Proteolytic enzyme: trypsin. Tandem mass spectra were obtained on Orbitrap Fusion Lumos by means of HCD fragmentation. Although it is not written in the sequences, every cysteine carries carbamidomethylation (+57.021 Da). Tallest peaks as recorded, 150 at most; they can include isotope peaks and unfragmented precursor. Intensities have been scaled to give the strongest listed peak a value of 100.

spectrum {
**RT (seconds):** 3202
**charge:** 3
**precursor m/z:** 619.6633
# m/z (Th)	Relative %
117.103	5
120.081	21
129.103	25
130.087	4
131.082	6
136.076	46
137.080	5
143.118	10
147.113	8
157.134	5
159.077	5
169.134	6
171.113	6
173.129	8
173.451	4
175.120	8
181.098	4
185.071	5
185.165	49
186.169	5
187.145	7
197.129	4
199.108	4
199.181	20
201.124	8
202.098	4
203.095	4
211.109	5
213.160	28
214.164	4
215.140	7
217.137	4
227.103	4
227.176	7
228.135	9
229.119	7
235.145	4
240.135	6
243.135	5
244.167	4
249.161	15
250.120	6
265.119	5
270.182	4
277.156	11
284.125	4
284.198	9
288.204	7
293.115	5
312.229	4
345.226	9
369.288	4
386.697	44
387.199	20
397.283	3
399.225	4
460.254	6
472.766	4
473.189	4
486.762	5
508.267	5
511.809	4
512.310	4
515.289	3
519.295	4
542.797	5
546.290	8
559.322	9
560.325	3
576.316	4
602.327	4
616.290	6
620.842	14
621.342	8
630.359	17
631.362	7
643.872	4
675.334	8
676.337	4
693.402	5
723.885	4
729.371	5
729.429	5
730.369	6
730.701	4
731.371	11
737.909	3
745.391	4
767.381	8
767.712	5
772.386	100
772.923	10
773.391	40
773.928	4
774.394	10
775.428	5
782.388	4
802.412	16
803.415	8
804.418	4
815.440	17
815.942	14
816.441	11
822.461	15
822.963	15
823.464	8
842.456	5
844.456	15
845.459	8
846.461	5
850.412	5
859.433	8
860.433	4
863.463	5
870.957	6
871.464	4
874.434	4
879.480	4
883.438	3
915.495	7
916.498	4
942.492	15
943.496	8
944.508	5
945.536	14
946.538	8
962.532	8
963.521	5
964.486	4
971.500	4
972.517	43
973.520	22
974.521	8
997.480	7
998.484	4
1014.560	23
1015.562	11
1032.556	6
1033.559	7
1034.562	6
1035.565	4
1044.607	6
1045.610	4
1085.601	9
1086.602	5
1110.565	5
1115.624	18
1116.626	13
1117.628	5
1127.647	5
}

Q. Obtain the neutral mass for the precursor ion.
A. 1855.968 Da, obtained as 3 × (m/z − 1.00728).

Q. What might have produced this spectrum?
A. YGGKLPDAIGIPEEELR (secure)

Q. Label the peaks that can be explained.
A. y1 = 175.12; y2 = 288.20; y4 = 546.29; y5 = 675.33; y6 = 772.39; y6++ = 386.70; y8 = 942.49; b5 = 519.30; b7 = 731.37; b8 = 802.41; b9 = 915.50; b10 = 972.52; b10++ = 486.76; b11 = 1085.60; a3 = 250.12; internal PDA = 284.13; internal IGI = 284.20; Y immonium = 136.08; Y immonium isotope = 137.08; y6++ isotope = 387.20; y5 isotope = 676.34; y6 isotope = 773.39; y6 2nd isotope = 774.39; b8 isotope = 803.42; b8 2nd isotope = 804.42; b9 isotope = 916.50; y8 isotope = 943.50; b10 isotope = 973.52; b10 2nd isotope = 974.52; b11 isotope = 1086.60
Probably co-isolated: VLVATEKPFAAVAVDGIR [z=3] - b2 = 213.16; b3 = 312.23; y3 = 345.23; y4 = 460.25; y5 = 559.32; y6 = 630.36; y7 = 729.43; y11 = 1115.62; b11 = 1127.65